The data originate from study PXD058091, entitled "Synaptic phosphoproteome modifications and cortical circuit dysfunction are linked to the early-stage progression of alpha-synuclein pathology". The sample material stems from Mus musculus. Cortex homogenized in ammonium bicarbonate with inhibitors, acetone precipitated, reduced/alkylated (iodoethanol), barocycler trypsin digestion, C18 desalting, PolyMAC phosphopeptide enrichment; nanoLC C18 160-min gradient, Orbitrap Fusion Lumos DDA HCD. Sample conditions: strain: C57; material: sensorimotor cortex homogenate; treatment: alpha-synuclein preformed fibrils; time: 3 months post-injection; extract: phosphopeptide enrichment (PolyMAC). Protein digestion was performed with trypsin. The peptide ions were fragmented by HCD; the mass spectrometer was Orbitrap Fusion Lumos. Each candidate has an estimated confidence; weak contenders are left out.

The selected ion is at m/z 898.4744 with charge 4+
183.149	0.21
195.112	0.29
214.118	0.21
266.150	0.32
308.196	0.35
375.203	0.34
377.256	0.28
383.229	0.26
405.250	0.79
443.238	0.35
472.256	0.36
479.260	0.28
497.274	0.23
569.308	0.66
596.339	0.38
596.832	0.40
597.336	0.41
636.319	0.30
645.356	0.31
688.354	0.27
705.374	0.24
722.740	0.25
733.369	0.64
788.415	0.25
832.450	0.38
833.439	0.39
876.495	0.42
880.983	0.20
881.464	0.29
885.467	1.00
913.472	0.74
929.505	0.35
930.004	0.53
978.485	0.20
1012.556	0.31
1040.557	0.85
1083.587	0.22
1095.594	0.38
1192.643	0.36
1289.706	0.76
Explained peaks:
  788.42 y8
  885.47 y9
  443.24 y9^2
  1095.59 y11
  1192.64 y12
  596.83 y12^2
  1289.71 y13
  645.36 y13^2
  978.49 y19^2
  214.12 b2
  497.27 b5
  596.34 b6
  832.45 y17-H3PO4^2
  880.98 y18-H3PO4^2
  929.51 y19-H3PO4^2
  479.26 b5-H2O
  266.15 APP internal
  308.20 PPL internal
  383.23 PSVV internal
  405.25 PPPL internal
  636.32 PPLPC[Carbamidomethyl]A internal
  597.34 y12^2 13C
  930.00 y19-H3PO4^2 13C
Proposed peptides:
1. VNPSVVPPPLPC[Carbamidomethyl]APPLPPPPPT[Phospho]PPPLPPASALSDK: fairly confident, 90%
Modifications: carbamidomethylation on C12 and phosphorylation on T22
Monoisotopic mass: 3589.8660 Da
Protein: WAS/WASL-interacting protein family member 3 (Wipf3, P0C7L0)
Residues the ladder does not order: V1-N2, P3-V5, P7-L16, P17-T22, P25-L26, P28-K35